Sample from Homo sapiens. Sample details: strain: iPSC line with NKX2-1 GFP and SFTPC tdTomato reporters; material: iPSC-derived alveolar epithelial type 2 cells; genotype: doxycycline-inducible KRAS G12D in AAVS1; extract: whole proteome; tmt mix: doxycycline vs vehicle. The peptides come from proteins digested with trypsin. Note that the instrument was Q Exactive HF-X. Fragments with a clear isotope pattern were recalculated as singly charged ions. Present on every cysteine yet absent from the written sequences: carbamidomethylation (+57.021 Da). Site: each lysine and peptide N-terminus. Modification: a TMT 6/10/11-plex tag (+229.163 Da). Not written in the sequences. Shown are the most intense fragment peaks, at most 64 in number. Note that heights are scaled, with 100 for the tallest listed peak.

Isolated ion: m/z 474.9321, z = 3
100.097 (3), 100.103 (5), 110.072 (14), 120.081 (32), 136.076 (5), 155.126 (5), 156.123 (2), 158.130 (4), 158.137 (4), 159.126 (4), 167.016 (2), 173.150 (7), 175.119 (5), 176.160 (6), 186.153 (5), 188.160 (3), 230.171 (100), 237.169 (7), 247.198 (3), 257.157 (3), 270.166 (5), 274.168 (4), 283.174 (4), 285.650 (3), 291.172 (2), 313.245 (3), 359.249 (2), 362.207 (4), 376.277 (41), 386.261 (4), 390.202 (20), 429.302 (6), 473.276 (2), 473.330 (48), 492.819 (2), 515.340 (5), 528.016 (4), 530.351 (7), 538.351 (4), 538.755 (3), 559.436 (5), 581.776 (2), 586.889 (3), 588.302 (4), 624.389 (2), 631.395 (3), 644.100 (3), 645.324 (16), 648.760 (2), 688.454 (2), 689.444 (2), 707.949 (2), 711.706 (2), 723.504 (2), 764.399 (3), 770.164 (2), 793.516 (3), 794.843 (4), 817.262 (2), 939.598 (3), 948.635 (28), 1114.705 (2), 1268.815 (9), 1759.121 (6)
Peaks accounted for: 120.08 [imm. F]; 230.17 [whole tag]; 237.17 [y2²⁺]; 359.25 [y1-NH3]; 362.21 [a1]; 376.28 [y1]; 390.20 [b1]; 473.33 [y2]; 530.35 [y3]; 588.30 [b3]; 631.40 [y4]; 645.32 [b4]
Putative peptide: CPTGFTGPK (firm)
PTMs: only the fixed ones
Formula: C58[13C]8H105N13[15N]2O17S
Calculated mass: 1421.7743 Da
Intensity explained: 57%
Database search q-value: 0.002
Neutral mass: 1421.774 Da
Residues whose order the peaks leave open: P2-T3